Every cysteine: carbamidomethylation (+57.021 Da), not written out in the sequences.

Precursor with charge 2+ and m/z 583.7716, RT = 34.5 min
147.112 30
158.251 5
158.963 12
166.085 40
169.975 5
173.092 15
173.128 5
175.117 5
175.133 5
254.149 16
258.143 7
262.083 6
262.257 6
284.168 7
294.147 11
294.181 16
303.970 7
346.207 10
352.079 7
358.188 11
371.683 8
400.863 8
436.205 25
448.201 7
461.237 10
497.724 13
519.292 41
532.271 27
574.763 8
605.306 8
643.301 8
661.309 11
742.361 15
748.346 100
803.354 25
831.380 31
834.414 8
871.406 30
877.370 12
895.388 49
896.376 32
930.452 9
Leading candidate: ATVM[Oxidation]SEADAQK 0.99
Modifications: oxidation on M4
Elemental formula: C46H79N13O20S
Calculated mass: 1165.5285 Da
Protein: Protein glutaminase domain-containing protein (B9G79_05030, A0A1Z3N6B2)
Species: Bdellovibrio bacteriovorus
Stretches of unproven order: A1-T2, A9-Q10
Fragment matches:
mz,ion
748.346,y7
895.388,y8
831.380,y8-CH4SO
147.112,y1
532.271,y5
254.149,b3-H2O
173.092,b2
497.724,y9 2+
877.370,y8-H2O
661.309,y6
346.207,y3
461.237,y4
930.452,y9-CH4SO
643.301,y6-H2O
574.763,parent-H2O 2+
448.201,y8 2+
258.143,y2-NH3

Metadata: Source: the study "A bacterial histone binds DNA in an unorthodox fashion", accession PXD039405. Sample details: organism: Bdellovibrio bacteriovorus; material: cells; extract: whole cell extract; method: Q Exactive, HCD, 120 min gradient. Proteolysis: trypsin. The technique used to fragment the peptides was HCD.